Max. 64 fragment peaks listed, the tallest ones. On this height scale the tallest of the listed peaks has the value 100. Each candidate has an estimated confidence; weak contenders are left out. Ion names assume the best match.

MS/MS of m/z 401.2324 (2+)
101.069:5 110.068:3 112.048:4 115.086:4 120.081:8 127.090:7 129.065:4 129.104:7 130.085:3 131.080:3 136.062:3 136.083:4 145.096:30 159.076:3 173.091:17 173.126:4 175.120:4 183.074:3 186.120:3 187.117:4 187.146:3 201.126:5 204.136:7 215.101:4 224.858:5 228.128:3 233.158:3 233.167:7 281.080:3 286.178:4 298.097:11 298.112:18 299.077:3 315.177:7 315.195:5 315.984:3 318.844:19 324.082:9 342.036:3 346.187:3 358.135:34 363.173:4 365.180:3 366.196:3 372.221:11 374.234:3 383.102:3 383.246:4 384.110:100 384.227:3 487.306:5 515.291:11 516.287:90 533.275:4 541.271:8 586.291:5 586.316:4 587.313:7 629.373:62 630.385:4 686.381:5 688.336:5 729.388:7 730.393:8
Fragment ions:
mz,ion
145.096,a2
173.091,b2
175.120,y1
286.178,b3
315.195,y6^2
346.187,y3
516.287,y5
629.373,y6
Best match: TALGLNGR
Probability correct: 75%

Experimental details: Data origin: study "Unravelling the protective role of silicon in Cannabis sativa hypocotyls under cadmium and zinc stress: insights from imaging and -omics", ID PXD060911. The sample under study is from Cannabis sativa. Sample details: material: hypocotyl; treatment: control. Digestion: trypsin. Fragment spectra were generated by CID and measured on TripleTOF 6600.